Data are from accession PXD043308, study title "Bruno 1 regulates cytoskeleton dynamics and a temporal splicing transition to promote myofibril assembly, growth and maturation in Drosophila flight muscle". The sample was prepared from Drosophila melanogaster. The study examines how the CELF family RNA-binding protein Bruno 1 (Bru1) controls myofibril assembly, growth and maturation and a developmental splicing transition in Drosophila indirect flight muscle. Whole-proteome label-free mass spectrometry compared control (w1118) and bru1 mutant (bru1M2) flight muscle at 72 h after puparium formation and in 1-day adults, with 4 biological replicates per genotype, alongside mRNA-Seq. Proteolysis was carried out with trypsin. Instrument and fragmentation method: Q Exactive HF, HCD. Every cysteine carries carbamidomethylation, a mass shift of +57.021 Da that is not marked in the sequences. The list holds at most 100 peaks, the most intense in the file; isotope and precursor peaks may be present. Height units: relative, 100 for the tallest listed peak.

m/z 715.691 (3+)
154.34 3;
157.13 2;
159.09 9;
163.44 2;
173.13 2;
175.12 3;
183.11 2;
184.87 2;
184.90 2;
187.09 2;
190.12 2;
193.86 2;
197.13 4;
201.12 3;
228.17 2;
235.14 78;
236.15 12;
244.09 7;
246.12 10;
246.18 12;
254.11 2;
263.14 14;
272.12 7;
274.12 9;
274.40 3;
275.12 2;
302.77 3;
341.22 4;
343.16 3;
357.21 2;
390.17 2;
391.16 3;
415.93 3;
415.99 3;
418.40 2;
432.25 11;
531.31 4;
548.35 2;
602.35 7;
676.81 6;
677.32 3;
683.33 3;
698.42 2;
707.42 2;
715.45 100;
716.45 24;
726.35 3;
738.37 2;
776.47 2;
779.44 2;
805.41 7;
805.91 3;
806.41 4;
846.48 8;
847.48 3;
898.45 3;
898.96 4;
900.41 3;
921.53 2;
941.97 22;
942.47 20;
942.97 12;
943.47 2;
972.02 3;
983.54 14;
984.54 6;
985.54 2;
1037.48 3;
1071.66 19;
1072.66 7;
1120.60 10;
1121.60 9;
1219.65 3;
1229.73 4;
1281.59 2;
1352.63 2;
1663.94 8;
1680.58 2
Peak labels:
ion	m/z
imm(W)	159.09
y2-H2O	228.17
a2	235.14
a2 isotope	236.15
internal-NE	244.09
internal-SW-CO	246.12
y2	246.18
b2	263.14
internal-SW	274.12
internal-SW isotope	275.12
internal-LAVG	341.22
y3-H2O	357.21
internal-NEF	391.16
y4	432.25
y5	531.31
y6	602.35
y14²⁺	805.41
y8	846.48
y8 isotope	847.48
y15²⁺	898.45
y15²⁺ isotope	898.96
y16²⁺	941.97
y16²⁺ isotope	942.47
y16²⁺ 2nd isotope	942.97
y16²⁺ 3rd isotope	943.47
y9	983.54
y9 isotope	984.54
y9 2nd isotope	985.54
y10	1120.60
y10 isotope	1121.60
b10-H2O	1281.59
Candidates, best first:
1. YVSWNEFVHHMLAVGEVK: very high
Modified residues: none
Chemical formula: C100H145N25O26S
Protein's organism: Drosophila melanogaster
Order not fixed by the main ion series: Y1-V2, N5-V8, M11-L12, G15-E16, V17-K18